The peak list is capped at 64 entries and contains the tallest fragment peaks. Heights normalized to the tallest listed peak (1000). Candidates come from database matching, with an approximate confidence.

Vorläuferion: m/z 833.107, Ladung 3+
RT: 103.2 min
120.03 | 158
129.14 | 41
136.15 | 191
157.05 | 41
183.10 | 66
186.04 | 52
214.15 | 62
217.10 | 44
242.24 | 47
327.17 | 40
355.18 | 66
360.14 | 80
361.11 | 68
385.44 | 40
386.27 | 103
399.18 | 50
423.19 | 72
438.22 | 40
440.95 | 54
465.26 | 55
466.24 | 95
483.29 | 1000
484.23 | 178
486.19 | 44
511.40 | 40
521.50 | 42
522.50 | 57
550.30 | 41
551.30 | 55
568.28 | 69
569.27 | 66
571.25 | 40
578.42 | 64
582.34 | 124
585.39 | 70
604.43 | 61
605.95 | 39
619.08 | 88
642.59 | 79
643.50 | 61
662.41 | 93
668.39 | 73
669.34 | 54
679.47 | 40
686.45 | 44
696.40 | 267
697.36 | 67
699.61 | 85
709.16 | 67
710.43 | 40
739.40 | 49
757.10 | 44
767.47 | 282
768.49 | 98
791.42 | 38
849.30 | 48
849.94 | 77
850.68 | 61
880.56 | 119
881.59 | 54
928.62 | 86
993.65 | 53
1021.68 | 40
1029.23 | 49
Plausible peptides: {"VNGQSVTPEQTLSYLIANVPPGGR": "99%"}
Calculated monoisotopic mass: 2496.2973 Da
Share of listed intensity explained: 57%
Bonds covered: 11 of 23
Precursor neutral mass: 2496.299 Da
Peak annotations:
immonium Y 136.15
y4+ 386.27
b4+ 399.18
y5-H2O+ 465.26
y5-NH3+ 466.24
y5+ 483.29
y5+ isotope 484.23
b5+ 486.19
b6-NH3+ 568.28
y6+ 582.34
b6+ 585.39
b12-H2O++ 619.08
b13-H2O++ 662.41
b7-H2O+ 668.39
b7+ 686.45
y7+ 696.40
y7+ isotope 697.36
y8+ 767.47
y8+ isotope 768.49
y9+ 880.56
y9+ isotope 881.59
y10+ 993.65

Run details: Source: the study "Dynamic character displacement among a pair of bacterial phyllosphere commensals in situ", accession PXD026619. The study covers Rhizobium sp. Leaf68 and Sphingomonas sp. Leaf257. Enzyme: trypsin. MS2 spectra: HCD, acquired on Orbitrap Fusion. Fragment masses are of low resolution, good to about 0.5 m/z.